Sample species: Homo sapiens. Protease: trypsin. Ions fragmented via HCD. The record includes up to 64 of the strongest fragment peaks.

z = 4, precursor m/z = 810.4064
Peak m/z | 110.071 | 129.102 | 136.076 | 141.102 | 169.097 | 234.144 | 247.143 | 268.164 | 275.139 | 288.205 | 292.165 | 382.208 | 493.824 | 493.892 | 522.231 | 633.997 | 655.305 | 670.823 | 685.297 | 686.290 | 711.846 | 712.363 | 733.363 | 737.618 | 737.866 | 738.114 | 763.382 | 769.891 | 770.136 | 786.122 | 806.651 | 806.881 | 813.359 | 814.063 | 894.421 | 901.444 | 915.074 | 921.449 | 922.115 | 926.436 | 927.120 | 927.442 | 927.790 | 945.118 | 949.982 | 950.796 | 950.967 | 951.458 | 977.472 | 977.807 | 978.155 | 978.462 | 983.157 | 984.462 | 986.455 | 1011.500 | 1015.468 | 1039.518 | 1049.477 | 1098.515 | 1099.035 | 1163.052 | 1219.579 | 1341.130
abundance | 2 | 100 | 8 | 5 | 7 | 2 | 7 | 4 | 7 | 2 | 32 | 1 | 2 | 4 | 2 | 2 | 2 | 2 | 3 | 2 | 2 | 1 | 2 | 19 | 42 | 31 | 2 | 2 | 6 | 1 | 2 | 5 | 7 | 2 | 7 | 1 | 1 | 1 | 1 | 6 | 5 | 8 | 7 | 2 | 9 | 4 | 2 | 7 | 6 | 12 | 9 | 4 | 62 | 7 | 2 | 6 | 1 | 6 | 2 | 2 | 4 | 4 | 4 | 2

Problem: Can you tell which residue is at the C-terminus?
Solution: Lysine, K.

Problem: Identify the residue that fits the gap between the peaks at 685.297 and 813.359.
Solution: Measured gap 128.062 versus residue mass 128.059: a match to glutamine (Q).

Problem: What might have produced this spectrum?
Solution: YKPAVNQIEC[Carbamidomethyl]HPYLTQEKLIQYC[Carbamidomethyl]QSK
Probability: 99%
Other possibilities: -

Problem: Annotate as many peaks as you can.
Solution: H immonium = 110.07, y1-H2O = 129.10, Y immonium = 136.08, y2 = 234.14, internal PAV = 268.16, b2-NH3 = 275.14, b2 = 292.17, internal PAVN = 382.21, y4 = 522.23, b11^2 = 670.82, y5 = 685.30, y24^4 = 737.62, y24^4 isotope = 737.87, y24^4 2nd isotope = 738.11, y12^2 = 763.38, y6 = 813.36, y14^2 = 901.44, y7 = 926.44, y22^3 = 927.12, y15^2 = 949.98, y23^3 = 950.80, y24^3 = 983.16, y8 = 1039.52, y17^2 = 1098.52, y18^2 = 1163.05, y19^2 = 1219.58